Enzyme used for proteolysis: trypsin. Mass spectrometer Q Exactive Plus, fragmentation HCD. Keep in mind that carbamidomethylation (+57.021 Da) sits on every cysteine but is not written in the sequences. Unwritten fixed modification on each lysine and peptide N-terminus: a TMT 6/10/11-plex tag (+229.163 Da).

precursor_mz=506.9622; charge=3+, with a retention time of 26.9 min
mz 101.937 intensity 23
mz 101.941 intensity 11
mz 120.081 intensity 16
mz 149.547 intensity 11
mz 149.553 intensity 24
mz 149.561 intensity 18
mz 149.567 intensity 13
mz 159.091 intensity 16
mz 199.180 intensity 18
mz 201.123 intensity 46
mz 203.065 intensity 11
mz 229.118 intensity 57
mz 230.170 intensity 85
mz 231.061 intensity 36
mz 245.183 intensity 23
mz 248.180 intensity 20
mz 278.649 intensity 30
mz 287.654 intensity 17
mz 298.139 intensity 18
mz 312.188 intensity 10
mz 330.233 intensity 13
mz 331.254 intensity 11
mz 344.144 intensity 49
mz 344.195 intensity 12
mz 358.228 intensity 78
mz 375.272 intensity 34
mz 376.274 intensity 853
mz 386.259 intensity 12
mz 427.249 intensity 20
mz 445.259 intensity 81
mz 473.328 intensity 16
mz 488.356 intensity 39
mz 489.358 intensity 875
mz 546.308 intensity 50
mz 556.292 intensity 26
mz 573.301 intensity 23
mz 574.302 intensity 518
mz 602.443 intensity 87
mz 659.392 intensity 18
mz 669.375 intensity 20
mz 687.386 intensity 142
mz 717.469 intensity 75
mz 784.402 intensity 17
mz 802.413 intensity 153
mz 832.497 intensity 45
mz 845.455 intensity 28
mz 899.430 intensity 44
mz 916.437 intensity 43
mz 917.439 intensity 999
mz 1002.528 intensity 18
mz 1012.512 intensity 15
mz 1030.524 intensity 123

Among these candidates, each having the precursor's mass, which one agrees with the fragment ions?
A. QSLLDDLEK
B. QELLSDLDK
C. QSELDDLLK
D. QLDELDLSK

Answer: C

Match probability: 0.99
Annotation: 376.274 y1, 489.358 y2, 245.183 y2²⁺, 602.443 y3, 717.469 y4, 832.497 y5, 358.228 b1, 445.259 b2, 574.302 b3, 687.386 b4, 802.413 b5, 917.439 b6, 1030.524 b7, 427.249 b2-H2O, 556.292 b3-H2O, 669.375 b4-H2O, 784.402 b5-H2O, 899.430 b6-H2O, 1012.512 b7-H2O, 330.233 a1, 546.308 a3, 659.392 a4, 1002.528 a7, 201.123 internal LD-CO, 203.065 internal DD-CO, 229.118 internal LD, 231.061 internal DD, 344.144 internal LDD, 230.170 whole tag